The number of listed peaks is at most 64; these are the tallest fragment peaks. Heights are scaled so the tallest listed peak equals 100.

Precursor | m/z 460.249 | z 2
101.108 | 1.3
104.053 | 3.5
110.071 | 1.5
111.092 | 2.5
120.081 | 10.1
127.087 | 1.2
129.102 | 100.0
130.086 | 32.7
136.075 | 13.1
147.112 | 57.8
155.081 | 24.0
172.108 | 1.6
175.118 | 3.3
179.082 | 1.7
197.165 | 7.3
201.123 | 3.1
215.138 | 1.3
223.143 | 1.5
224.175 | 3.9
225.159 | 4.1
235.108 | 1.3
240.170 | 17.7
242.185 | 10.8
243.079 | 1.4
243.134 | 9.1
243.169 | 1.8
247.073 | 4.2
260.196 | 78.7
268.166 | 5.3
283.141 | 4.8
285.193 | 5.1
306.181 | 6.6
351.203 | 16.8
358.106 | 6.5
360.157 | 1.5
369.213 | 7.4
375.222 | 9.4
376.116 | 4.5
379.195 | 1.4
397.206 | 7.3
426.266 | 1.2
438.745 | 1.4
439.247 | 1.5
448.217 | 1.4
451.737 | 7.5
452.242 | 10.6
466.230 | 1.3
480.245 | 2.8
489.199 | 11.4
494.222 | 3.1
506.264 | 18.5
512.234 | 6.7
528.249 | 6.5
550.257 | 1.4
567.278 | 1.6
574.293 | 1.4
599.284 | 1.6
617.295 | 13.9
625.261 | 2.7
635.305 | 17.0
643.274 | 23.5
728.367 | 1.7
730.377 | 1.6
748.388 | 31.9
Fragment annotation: 147.112: y1; 260.196: y2; 375.222: y3; 506.264: y4; 635.305: y5; 748.388: y6; 172.108: b1; 285.193: b2; 129.102: y1-H2O; 130.086: y1-NH3; 242.185: y2-H2O; 243.169: y2-NH3; 617.295: y5-H2O; 730.377: y6-H2O; 268.166: b2-NH3; 397.206: b3-NH3; 528.249: b4-NH3; 643.274: b5-NH3; 451.737: precursor-NH3++; 215.138: internal-LE-CO; 243.134: internal-LE; 247.073: internal-MD; 358.106: internal-EMD-H2O; 360.157: internal-MDL; 376.116: internal-EMD; 489.199: internal-LEMD; 101.108: immonium K; 104.053: immonium M
Hits:
  [+43.0058]-KLEMDLK (0.90)
Mods: carbamylation on the N-terminus
Matched intensity: 73%
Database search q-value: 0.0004
From protein: Myosin-9 (MYH9, P35579)
Residues: 1614-1620
Protein's organism: Homo sapiens

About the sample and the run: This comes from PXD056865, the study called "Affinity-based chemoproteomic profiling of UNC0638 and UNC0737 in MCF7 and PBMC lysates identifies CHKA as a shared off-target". The sample was sourced from Homo sapiens. Affinity-based chemoproteomics was used to find protein targets of the G9a/GLP inhibitor UNC0638 and its inactive control UNC0737. A biotinylated UNC0638 analogue on streptavidin beads enriched binders from MCF7 or PBMC lysates pre-incubated with DMSO, UNC0638 or UNC0737 as competitors. Conditions of this sample: strain: peripheral blood mononuclear cells; material: whole cell lysate; extract: affinity pull-down on immobilised UNC0965 (biotinylated UNC0638). Protein cleavage by trypsin. The experiment used Q Exactive as its mass spectrometer. These are deconvoluted peaks, so an ion of higher charge, the precursor included, can appear at its 1+ m/z.